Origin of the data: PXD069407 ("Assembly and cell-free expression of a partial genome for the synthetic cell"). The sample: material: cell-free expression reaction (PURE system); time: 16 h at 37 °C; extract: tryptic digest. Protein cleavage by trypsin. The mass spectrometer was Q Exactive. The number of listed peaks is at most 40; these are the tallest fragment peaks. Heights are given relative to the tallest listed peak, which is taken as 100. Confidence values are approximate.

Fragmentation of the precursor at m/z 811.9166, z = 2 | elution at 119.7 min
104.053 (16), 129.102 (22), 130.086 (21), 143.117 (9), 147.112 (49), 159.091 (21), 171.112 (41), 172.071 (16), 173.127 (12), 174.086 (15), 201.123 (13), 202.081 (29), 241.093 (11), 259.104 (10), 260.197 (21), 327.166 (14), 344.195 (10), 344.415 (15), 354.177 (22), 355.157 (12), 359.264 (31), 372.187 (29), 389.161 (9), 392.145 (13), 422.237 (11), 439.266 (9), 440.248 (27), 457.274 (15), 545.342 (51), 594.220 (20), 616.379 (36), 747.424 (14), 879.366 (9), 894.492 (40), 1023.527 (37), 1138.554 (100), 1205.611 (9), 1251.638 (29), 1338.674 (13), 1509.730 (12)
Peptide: IGNSLDEFMAWVLK
Assignment confidence: very strong
Runners-up: none found
Modified residues: none
Calculated monoisotopic mass: 1621.8174 Da
Precursor mass error: +0.8 ppm
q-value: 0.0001
Protein match: DNA polymerase (2, P03680)
Protein positions: 40-53
Measured neutral mass: 1621.819 Da
Order taken from the database: none
Assignments: 104.053 immonium M, 129.102 y1-H2O+, 130.086 y1-NH3+, 143.117 a2+, 147.112 y1+, 159.091 immonium W, 171.112 b2+, 172.071 int. GN, 173.127 int. SL-CO, 174.086 int. NS-CO, 201.123 int. SL, 202.081 int. NS, 241.093 int. GNS-H2O, 259.104 int. GNS, 260.197 y2+, 354.177 b4-H2O+, 355.157 b4-NH3+, 359.264 y3+, 372.187 b4+, 389.161 int. MAW, 392.145 int. DEF, 545.342 y4+, 616.379 y5+, 747.424 y6+, 894.492 y7+, 1023.527 y8+, 1138.554 y9+, 1251.638 y10+, 1338.674 y11+, 1509.730 y13+